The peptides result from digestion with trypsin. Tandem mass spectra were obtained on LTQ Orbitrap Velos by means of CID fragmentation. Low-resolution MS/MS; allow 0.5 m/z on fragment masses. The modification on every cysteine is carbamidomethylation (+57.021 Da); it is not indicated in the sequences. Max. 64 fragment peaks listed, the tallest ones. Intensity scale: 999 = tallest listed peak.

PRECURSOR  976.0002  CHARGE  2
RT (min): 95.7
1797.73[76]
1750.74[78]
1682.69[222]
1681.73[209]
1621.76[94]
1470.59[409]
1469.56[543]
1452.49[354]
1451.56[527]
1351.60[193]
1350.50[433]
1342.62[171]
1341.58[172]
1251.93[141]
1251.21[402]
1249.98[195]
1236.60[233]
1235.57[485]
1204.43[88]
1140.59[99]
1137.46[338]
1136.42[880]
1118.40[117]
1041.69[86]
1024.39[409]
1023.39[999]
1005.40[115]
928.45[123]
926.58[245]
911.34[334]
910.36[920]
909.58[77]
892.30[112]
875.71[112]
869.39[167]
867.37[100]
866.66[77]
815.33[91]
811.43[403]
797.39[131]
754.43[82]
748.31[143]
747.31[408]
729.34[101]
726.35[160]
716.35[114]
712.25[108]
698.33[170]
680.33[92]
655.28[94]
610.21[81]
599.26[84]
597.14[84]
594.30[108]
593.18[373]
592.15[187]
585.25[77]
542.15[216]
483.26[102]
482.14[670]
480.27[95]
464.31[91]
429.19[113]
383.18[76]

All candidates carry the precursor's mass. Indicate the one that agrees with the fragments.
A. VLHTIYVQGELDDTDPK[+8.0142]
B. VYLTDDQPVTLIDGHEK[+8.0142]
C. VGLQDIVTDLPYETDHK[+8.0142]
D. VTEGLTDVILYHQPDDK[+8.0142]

Candidate D, VTEGLTDVILYHQPDDK[+8.0142]. Matches among the b and y ions: 4 for A, 4 for B, 2 for C and 23 for D.

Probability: 99%
Annotation:
482.14: y4
483.26: y4 13C
592.15: y5-H2O
593.18: y5-NH3
594.30: y5-NH3 13C
610.21: y5
698.33: b7-H2O
716.35: b7
726.35: y12(2+) or b13-H2O(2+)
729.34: y6-H2O
747.31: y6
748.31: y6 13C
797.39: b8-H2O
811.43: y14(2+)
815.33: b8
866.66: y15-H2O(2+)
875.71: y15(2+)
892.30: y7-H2O
910.36: y7
911.34: y7 13C
926.58: y16(2+)
928.45: b9
1005.40: y8-H2O
1023.39: y8
1024.39: y8 13C
1041.69: b10
1118.40: y9-H2O
1136.42: y9
1137.46: y9 13C
1204.43: b11
1235.57: y10
1236.60: y10 13C
1341.58: b12
1342.62: b12 13C
1350.50: y11
1351.60: y11 13C
1451.56: y12
1452.49: y12 13C
1469.56: b13
1470.59: b13 13C
1621.76: y14
1681.73: b15
1682.69: b15 13C
1750.74: y15